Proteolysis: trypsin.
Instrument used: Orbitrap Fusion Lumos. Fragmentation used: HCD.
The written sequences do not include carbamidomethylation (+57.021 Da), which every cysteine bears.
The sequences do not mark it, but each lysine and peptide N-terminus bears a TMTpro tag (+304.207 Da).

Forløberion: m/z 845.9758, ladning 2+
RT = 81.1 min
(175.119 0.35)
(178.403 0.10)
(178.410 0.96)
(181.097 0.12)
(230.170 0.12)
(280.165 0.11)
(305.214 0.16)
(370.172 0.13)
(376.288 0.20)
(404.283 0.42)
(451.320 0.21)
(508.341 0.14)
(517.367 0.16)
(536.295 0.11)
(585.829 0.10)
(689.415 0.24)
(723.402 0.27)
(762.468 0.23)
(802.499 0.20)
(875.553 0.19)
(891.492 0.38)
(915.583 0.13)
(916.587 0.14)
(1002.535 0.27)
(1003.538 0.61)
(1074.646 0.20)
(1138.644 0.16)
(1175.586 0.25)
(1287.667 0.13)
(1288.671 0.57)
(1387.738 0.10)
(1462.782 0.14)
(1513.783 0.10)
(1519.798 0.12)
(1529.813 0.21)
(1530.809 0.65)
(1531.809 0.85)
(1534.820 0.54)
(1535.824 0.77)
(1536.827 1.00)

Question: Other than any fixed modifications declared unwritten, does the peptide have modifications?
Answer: Nope.

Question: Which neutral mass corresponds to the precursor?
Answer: Neutral mass = 2 × (m/z − 1.00728) = 1689.937 Da.

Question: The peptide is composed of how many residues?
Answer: It has 12 residues.

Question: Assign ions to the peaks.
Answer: {"175.119": "y1", "305.214": "intact tag", "370.172": "y3-NH3", "376.288": "a1", "404.283": "b1", "517.367": "b2", "689.415": "b4", "802.499": "b5", "915.583": "b6", "916.587": "b6 iso1", "1002.535": "y8", "1287.667": "y11"}

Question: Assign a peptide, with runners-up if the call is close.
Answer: VLGDLIFNQPDR (99%)